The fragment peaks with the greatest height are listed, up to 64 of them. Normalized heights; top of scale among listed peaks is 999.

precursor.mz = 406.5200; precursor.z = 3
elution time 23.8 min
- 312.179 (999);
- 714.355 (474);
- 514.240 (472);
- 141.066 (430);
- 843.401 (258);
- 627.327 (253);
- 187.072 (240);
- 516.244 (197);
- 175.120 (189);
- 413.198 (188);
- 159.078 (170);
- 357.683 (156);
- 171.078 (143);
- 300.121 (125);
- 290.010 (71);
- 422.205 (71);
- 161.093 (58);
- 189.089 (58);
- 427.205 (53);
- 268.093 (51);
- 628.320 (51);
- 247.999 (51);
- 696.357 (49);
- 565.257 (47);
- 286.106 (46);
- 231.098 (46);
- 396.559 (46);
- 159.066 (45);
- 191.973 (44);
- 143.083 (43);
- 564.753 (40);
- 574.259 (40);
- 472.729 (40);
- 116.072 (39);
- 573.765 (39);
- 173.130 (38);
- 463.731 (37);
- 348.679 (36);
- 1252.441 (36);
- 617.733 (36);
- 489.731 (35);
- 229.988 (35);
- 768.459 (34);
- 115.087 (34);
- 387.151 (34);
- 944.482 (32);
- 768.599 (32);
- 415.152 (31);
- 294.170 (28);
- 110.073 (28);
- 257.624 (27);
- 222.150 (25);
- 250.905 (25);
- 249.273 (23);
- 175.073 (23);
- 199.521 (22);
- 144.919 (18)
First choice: ADSTESLSDHR
Estimated probability: 0.99
Molecular formula: C47H76N16O22; Intensity explained: 73%; Cleavages seen: 10 of 10; From protein: Alpha- and gamma-adaptin-binding protein p34 (AAGAB, Q6PD74); Location: 213-223; Protein's organism: Homo sapiens; Order not fixed by the main ion series: none
Fragment matches: 110.073 -> imm. H, 159.078 -> a2, 161.093 -> internal-ST-28, 171.078 -> internal-ST-18, 175.120 -> y1, 187.072 -> b2, 189.089 -> internal-ST, 231.098 -> internal-TE, 257.624 -> y4^2, 294.170 -> y2-18, 312.179 -> y2, 348.679 -> y6-18^2, 357.683 -> y6^2, 413.198 -> y7-18^2, 422.205 -> y7^2, 427.205 -> y3, 472.729 -> y8^2, 514.240 -> y4, 516.244 -> y9^2, 564.753 -> y10-18^2, 565.257 -> y10-18^2 M+1, 573.765 -> y10^2, 627.327 -> y5, 696.357 -> y6-18, 714.355 -> y6, 843.401 -> y7

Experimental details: Sample organism: Homo sapiens. Precursor fragmentation: HCD.